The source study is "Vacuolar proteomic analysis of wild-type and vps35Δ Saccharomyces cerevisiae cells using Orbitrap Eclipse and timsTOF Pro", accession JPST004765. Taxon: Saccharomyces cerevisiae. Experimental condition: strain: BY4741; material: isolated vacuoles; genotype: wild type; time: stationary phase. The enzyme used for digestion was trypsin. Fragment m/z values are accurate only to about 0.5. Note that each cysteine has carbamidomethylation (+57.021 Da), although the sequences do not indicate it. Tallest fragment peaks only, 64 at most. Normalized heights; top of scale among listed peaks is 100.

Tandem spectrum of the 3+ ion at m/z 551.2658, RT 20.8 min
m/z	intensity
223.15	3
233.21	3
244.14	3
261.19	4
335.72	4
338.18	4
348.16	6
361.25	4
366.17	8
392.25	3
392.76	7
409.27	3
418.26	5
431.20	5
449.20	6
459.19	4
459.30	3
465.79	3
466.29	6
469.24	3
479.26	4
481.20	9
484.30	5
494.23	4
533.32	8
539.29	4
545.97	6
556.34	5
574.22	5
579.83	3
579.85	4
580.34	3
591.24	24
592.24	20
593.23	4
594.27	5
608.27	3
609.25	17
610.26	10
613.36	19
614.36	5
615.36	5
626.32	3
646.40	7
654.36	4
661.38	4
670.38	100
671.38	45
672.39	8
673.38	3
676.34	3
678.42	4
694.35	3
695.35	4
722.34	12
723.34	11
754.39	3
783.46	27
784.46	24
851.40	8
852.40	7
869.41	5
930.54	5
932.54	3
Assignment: QDSYDLFLGGFRPH (confident, 99%)
PTMs: none | Chemical formula: C76H106N20O22 | Mass error: -2.1 ppm | Bond coverage: 10 of 13 | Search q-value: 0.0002 | Taxon: Saccharomyces cerevisiae | Termini: one end was not made by the enzyme | Residues whose order the peaks leave open: Q1-D2, R12-H14
Fragment matches: 409.27 y3 +RPH, 556.34 y4 +F, 613.36 y5 +G, 670.38 y6 +G, 783.46 y7 +L, 930.54 y8 +F, 465.79 y8++, 579.85 y10++ +DL, 661.38 y11++ +Y, 244.14 b2 +QD, 494.23 b4 +SY, 609.25 b5 +D, 722.34 b6 +L, 869.41 b7 +F, 591.24 b5-H2O, 851.40 b7-H2O, 614.36 y5 isotope, 671.38 y6 isotope